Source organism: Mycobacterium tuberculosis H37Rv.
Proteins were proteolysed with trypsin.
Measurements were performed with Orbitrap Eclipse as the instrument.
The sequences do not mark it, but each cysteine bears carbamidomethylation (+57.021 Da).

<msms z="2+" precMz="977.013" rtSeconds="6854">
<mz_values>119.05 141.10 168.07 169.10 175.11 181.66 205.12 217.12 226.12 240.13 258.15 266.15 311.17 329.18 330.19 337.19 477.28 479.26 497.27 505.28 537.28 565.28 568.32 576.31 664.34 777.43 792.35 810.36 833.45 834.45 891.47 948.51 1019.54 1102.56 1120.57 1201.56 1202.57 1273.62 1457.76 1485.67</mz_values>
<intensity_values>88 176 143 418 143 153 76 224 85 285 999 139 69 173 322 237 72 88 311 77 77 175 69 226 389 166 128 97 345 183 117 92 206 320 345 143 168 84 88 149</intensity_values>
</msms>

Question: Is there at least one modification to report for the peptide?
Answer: Nope.

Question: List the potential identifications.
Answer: ADIQHVLNGATPPAAPAAPAA
Probability correct: 99%

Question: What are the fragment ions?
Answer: 141.10 is internal PA-28, 169.10 is internal PA, 240.13 is y3-18, 258.15 is y3, 266.15 is internal PPA, 311.17 is y4-18, 329.18 is y4, 337.19 is internal PPAA, 479.26 is internal PAAPAA, 497.27 is y6, 505.28 is internal PPAAPA, 537.28 is a5, 565.28 is b5, 568.32 is y7, 664.34 is b6, 777.43 is b7, 833.45 is y10, 891.47 is b8, 1019.54 is b10, 1102.56 is b11-18, 1120.57 is b11